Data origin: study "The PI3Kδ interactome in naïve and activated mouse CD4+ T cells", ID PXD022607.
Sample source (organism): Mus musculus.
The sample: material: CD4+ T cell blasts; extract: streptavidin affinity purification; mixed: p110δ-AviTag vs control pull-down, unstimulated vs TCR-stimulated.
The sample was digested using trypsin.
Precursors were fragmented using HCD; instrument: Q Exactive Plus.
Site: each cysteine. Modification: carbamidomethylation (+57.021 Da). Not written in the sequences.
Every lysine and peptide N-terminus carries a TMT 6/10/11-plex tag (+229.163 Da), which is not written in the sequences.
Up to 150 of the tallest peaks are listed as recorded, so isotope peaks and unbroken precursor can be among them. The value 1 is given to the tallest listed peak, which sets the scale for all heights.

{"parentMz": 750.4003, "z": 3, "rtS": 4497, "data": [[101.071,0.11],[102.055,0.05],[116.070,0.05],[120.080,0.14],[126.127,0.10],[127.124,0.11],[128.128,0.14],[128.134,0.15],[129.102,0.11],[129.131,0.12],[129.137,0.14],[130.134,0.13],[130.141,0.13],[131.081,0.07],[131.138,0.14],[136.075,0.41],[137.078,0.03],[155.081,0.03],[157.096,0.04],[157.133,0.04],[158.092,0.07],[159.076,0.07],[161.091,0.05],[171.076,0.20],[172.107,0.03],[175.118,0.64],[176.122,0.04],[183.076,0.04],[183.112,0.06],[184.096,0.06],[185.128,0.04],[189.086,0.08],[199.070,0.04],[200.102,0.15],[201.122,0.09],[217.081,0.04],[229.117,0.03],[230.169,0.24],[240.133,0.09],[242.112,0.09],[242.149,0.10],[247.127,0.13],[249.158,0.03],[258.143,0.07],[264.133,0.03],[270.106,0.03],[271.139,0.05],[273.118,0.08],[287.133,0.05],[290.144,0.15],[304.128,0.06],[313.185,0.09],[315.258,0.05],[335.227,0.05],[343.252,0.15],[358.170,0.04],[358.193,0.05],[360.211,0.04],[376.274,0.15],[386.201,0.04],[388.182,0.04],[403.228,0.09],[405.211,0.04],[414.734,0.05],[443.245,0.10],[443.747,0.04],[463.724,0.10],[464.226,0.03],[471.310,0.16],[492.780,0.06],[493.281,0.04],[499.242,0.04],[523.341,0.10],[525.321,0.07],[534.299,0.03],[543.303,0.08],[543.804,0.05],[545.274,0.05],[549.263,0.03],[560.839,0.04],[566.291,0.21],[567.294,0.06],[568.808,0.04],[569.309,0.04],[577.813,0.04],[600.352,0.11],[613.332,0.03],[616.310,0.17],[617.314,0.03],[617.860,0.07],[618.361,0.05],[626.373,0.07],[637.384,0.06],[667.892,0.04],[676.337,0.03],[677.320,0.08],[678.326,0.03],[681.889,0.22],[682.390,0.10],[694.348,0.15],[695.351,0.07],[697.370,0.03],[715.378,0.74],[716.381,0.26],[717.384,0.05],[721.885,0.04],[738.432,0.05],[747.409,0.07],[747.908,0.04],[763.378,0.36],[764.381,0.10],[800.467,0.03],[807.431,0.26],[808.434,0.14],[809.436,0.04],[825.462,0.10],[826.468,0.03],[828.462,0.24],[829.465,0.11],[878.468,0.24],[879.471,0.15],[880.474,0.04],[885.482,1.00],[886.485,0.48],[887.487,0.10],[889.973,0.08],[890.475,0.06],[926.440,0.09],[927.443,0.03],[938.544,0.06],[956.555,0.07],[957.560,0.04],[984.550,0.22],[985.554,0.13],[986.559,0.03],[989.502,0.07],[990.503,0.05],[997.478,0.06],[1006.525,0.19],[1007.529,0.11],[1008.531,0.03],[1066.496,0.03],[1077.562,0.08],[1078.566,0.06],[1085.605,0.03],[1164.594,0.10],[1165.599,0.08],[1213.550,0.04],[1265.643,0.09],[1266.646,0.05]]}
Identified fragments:
  175.12 y1 +R
  290.14 y2 +D
  403.23 y3 +L
  566.29 y4 +Y
  694.35 y5 +Q
  807.43 y6 +L
  878.47 y7 +A
  1006.53 y8 +Q
  1077.56 y9 +A
  1164.59 y10 +S
  1265.64 y11 +T
  343.25 b1 +L
  471.31 b2 +Q
  600.35 b3 +E
  715.38 b4 +D
  828.46 b5 +L
  885.48 b6 +G
  984.55 b7 +V
  1085.61 b8 +T
  158.09 y1-NH3
  273.12 y2-NH3
  386.20 y3-NH3
  549.26 y4-NH3
  676.34 y5-H2O
  677.32 y5-NH3
  989.50 y8-NH3
  697.37 b4-H2O
  315.26 a1
  800.47 a5
  956.56 a7
  129.10 int. GV-CO
  131.08 int. SA-CO
  157.10 int. GV
  157.13 int. AL-CO
  159.08 int. SA
  161.09 int. TS-CO
  171.08 int. TS-H2O
  172.11 int. AQ-CO
  183.11 int. VT-H2O
  185.13 int. AL
  189.09 int. TS
  200.10 int. AQ
  201.12 int. VT
  229.12 int. DL
  240.13 int. GVT-H2O
  242.15 int. LQ
  258.14 int. GVT
  271.14 int. AQA
  287.13 int. SAQ
  313.19 int. QAL
  358.17 int. SAQA
  388.18 int. TSAQ
  405.21 int. LQY
  101.07 imm(Q)
  102.06 imm(E)
  136.08 imm(Y)
  230.17 whole tag
  126.13 reporter
  127.12 reporter
  128.13 reporter
  128.13 reporter
  129.13 reporter
  129.14 reporter
  130.13 reporter
  130.14 reporter
  131.14 reporter
  137.08 imm(Y) M+1
  176.12 y1 M+1
  567.29 y4 M+1
  678.33 y5-NH3 M+1
  695.35 y5 M+1
  716.38 b4 M+1
  717.38 b4 M+2
  808.43 y6 M+1
  809.44 y6 M+2
  829.47 b5 M+1
  879.47 y7 M+1
  880.47 y7 M+2
  886.49 b6 M+1
  887.49 b6 M+2
  957.56 a7 M+1
  985.55 b7 M+1
  986.56 b7 M+2
  990.50 y8-NH3 M+1
  1007.53 y8 M+1
  1008.53 y8 M+2
  1078.57 y9 M+1
  1165.60 y10 M+1
  1266.65 y11 M+1
Peptide candidates:
1. LQEDLGVTSAQALQYLDR (99%)
Calculated monoisotopic mass: 2248.1902 Da | Precursor error: -5.0 ppm | Observed mass: 2248.179 Da